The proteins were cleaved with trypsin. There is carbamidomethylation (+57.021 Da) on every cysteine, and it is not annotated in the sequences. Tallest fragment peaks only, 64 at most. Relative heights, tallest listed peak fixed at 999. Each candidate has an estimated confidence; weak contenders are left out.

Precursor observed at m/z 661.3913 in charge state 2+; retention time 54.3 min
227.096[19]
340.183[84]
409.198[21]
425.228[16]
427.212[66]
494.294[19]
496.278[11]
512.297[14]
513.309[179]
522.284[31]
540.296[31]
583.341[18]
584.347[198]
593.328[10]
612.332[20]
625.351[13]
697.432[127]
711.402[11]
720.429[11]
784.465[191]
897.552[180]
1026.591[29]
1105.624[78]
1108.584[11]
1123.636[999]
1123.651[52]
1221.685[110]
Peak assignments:
| m/z | ion |
|---|---|
| 513.309 | y5 |
| 584.347 | y6 +A |
| 697.432 | y7 +L |
| 784.465 | y8 +S |
| 897.552 | y9 +L |
| 1026.591 | y10 +E |
| 1123.651 | y11 +P |
| 625.351 | b6 |
| 496.278 | y5-NH3 |
| 1105.624 | y11-H2O |
| 720.429 | b7-H2O |
| 340.183 | internal PEL |
Sequence: VVPELSLAPVAAR, 0.99
Modified residues: none | Molecular formula: C60H104N16O17 | Error: -6.4 ppm | Intensity explained: 45% | Residues whose order the peaks leave open: P9-R13